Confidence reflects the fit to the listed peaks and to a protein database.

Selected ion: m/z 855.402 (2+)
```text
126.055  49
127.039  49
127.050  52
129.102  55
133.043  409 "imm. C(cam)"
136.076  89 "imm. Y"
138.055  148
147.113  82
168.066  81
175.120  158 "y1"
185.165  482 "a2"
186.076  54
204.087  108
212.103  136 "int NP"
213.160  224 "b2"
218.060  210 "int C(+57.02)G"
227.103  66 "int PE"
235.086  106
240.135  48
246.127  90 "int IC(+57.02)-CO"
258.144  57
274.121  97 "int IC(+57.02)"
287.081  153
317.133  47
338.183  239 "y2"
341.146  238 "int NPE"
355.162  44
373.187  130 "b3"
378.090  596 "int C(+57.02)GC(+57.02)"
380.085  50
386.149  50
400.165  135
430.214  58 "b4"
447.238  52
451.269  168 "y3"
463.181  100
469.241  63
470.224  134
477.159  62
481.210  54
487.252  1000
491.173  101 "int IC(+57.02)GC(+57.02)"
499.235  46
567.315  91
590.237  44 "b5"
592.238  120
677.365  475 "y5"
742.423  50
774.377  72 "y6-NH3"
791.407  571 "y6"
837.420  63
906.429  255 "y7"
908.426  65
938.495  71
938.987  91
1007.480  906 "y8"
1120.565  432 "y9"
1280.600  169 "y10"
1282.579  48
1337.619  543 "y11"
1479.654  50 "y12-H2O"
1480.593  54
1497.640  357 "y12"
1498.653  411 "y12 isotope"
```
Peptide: VIC(+57.02)GC(+57.02)ITDNPEIYR
Estimated confidence: very high
Theoretical neutral mass: 1708.7913 Da; Share of listed intensity explained: 69%; Cleavages seen: 11 of 13; Precursor neutral mass: 1708.789 Da

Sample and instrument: Proteins were proteolysed with trypsin. Fragmentation type: HCD.